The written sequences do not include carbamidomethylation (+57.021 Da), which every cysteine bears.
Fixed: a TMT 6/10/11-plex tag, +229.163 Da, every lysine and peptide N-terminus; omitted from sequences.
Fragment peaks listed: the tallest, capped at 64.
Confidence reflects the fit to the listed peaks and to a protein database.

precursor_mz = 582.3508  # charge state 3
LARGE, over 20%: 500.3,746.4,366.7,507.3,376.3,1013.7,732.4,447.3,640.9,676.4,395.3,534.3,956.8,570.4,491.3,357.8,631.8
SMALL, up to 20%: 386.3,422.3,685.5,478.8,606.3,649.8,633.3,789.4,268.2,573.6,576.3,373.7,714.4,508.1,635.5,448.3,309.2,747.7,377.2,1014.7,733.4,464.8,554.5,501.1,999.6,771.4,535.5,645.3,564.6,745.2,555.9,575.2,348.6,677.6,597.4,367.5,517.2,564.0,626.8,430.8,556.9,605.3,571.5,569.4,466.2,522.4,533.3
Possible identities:
1) AFGQLPLGPTSAK, probability 99%
Mods: only the fixed ones
Elemental formula: C75[13C]8H135N17[15N]2O21
Calculated mass: 1744.0289 Da
Mass error: +1.0 ppm
Cleavages seen: 9 of 12
Protein's organism: Paratrimastix pyriformis
Residues whose order the peaks leave open: A1-Q4
Annotated peaks:
366.7 y5^2
373.7 b5^2
376.3 y1
377.2 y1 13C
386.3 y6-H2O^2
395.3 y6^2
422.3 b6^2
447.3 y2
478.8 b7^2
491.3 y8-H2O^2
500.3 y8^2
507.3 b8^2
534.3 y3
555.9 b9^2
576.3 p-H2O^3
597.4 b10-H2O^2
606.3 b10^2
633.3 b4
649.8 b11^2 or y11^2
676.4 b12-H2O^2
685.5 b12^2
732.4 y5
733.4 y5 13C
746.4 b5
789.4 y6
999.6 y8
1013.7 b8
1014.7 b8 13C

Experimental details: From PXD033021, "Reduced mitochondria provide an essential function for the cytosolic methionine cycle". Sample source (organism): Paratrimastix pyriformis. Experimental condition: material: cells; tmt channels: differential centrifugation subcellular fractions (LOPIT). Proteolytic enzyme: trypsin. The measurements used Orbitrap Fusion as the mass spectrometer and CID for fragmentation. Fragment tolerance: 0.5 m/z.